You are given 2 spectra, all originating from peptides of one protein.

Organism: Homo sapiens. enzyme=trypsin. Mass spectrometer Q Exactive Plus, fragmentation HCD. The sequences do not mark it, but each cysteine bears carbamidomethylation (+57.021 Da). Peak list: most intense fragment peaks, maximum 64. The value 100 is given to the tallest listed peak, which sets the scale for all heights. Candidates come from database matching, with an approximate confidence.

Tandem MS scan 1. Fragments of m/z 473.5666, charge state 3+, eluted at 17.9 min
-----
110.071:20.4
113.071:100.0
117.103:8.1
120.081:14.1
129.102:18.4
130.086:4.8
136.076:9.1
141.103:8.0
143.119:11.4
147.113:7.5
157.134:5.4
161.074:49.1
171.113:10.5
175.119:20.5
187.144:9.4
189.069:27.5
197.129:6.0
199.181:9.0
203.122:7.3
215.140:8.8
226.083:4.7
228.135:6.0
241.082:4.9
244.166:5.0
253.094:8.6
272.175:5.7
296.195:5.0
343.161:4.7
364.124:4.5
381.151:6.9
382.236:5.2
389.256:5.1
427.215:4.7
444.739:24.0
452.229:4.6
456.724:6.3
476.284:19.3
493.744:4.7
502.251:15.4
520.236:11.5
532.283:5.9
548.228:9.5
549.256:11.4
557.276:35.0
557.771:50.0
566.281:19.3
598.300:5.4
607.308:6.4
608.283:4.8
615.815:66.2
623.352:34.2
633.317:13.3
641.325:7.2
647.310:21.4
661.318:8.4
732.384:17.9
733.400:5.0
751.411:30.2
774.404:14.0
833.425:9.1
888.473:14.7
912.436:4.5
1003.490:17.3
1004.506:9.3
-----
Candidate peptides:
#1 GMVQN[Deamidated]HQFSTLR, very high
Interpreted peaks:
  175.12 y1 +R
  389.26 y3 +TL
  476.28 y4 +S
  623.35 y5 +F
  751.41 y6 +Q
  888.47 y7 +H
  444.74 y7 2+
  1003.49 y8 +N[Deamidated]
  502.25 y8 2+
  566.28 y9 2+ +Q
  615.82 y10 2+ +V
  189.07 b2 +GM
  733.40 y6-H2O
  493.74 y8-NH3 2+
  557.28 y9-H2O 2+
  557.77 y9-NH3 2+
  607.31 y10-NH3 2+
  161.07 a2
  187.14 internal TL-CO
  197.13 internal TL-H2O
  215.14 internal TL
  228.14 internal VQ
  253.09 internal N[Deamidated]H
  343.16 internal VQN[Deamidated]
  381.15 internal QN[Deamidated]H
  110.07 H immonium
  120.08 F immonium

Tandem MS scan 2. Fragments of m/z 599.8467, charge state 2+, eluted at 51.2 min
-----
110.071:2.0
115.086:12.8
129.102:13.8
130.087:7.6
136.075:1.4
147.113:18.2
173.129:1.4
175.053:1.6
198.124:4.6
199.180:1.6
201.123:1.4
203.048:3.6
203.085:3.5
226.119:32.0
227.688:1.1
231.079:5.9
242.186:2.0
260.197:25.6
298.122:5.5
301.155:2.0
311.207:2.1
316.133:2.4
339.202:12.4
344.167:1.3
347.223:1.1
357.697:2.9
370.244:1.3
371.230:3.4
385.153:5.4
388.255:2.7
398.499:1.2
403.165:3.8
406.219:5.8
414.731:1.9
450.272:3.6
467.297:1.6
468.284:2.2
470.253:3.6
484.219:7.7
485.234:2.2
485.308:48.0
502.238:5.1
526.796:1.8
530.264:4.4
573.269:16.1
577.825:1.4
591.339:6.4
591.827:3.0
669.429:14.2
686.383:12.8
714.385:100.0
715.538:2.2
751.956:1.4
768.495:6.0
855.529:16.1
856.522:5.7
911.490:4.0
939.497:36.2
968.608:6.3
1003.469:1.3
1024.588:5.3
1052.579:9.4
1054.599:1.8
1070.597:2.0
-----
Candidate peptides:
#1 M[Oxidation]T[Dehydrated]ISVALPQLK, high
Interpreted peaks:
  147.11 y1 +K
  260.20 y2 +L
  388.26 y3 +Q
  485.31 y4 +P
  669.43 y6 +AL
  768.50 y7 +V
  855.53 y8 +S
  968.61 y9 +I
  231.08 b2 +M[Oxidation]T[Dehydrated]
  344.17 b3 +I
  530.26 b5 +SV
  714.39 b7 +AL
  939.50 b9 +PQ
  1052.58 b10 +L
  129.10 y1-H2O
  130.09 y1-NH3
  242.19 y2-H2O
  370.24 y3-H2O
  371.23 y3-NH3
  467.30 y4-H2O
  468.28 y4-NH3
  203.09 a2
  1024.59 a10
  591.34 parent-NH3 2+
  173.13 internal IS-CO
  198.12 internal PQ-CO
  201.12 internal IS
  226.12 internal PQ
  339.20 internal LPQ

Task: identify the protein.
A-kinase anchor protein 17A (AKAP17A, Q02040).

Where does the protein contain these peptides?
MTISVALPQLK (30-40), GMVQNHQFSTLR (57-68).

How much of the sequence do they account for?
The sequence coverage is 23 of 695 residues, equal to 3%.